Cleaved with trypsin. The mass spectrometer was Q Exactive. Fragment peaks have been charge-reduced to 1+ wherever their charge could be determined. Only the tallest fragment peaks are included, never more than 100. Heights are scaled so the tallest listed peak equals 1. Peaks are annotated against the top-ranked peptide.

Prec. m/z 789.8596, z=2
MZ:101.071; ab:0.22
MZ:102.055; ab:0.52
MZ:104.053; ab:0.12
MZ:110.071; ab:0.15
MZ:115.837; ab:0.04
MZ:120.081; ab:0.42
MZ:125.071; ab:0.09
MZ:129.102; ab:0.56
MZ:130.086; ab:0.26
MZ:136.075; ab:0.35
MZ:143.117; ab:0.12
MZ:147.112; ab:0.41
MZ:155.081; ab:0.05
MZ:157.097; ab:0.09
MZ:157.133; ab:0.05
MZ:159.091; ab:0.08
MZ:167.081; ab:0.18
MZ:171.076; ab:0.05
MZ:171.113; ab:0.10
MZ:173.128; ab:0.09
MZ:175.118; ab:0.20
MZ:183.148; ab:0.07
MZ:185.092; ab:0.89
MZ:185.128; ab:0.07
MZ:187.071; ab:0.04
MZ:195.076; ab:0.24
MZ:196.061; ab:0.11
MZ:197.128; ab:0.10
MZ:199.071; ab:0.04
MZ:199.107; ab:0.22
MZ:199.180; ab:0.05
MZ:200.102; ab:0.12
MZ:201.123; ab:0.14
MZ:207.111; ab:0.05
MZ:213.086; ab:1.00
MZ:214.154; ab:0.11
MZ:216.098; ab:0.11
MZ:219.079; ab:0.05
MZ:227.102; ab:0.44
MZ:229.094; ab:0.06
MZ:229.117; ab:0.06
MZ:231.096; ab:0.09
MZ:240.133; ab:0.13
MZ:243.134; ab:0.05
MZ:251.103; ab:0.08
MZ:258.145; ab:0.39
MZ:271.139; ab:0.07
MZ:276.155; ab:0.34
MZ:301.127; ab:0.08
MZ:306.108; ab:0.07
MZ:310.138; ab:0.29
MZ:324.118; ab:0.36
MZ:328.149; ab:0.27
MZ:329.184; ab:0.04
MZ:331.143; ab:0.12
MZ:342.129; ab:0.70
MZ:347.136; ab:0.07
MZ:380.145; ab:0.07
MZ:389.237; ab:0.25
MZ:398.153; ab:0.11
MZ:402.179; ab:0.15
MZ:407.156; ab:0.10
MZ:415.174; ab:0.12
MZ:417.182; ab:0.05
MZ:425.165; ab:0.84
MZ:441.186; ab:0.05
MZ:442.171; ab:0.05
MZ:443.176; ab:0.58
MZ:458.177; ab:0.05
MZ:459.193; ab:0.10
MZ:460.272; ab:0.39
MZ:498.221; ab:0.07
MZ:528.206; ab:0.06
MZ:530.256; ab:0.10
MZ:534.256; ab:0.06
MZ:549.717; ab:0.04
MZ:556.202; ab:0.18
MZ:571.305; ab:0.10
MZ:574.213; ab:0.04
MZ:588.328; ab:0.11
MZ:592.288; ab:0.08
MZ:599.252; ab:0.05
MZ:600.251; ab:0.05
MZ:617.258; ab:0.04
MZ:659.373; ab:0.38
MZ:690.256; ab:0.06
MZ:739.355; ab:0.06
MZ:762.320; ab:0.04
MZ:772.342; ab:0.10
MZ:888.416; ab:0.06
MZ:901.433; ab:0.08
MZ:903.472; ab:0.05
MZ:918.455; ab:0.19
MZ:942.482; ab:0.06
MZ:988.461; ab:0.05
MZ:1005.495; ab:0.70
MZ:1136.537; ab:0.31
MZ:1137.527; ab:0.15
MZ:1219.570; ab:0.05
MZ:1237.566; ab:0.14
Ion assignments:
- 213.086: b2
- 185.092: a2
- 425.165: b4-18
- 1005.495: y9
- 342.129: b3
- 443.176: b4
- 129.102: y1-18
- 102.055: Imm-E
- 227.102: internal PE
- 147.112: y1
- 258.145: y2-18
- 460.272: y4
- 659.373: y6
- 324.118: b3-18
- 276.155: y2
- 1136.537: y10
- 310.138: internal PET-18
- 328.149: internal PET
- 130.086: y1-17
- 389.237: y3
- 195.076: b2-18
- 199.107: internal PE-28
- 101.071: Imm-Q
- 918.455: y8
- 556.202: b5-18
- 402.179: internal MAQA
- 1237.566: y11
- 331.143: internal QMA
- 200.102: internal AQ
- 104.053: Imm-M
- 588.328: y5
- 216.098: internal SQ
- 571.305: y5-17
- 231.096: internal ET
- 901.433: y8-17
- 185.128: internal AI
- 271.139: internal AQA
- 347.136: internal MSQ
- 157.133: internal AI-28
- 1219.570: y11-18
- 219.079: internal MS
- 988.461: y9-17
- 243.134: internal IE
- 574.213: b5
Peptide candidates:
- DPETMSQMAQAIEK: very high, 99%
Calculated mass: 1577.7065 Da; Mass error: -1.2 ppm; Explained intensity: 71%; Backbone bonds with an ion: 11 of 13; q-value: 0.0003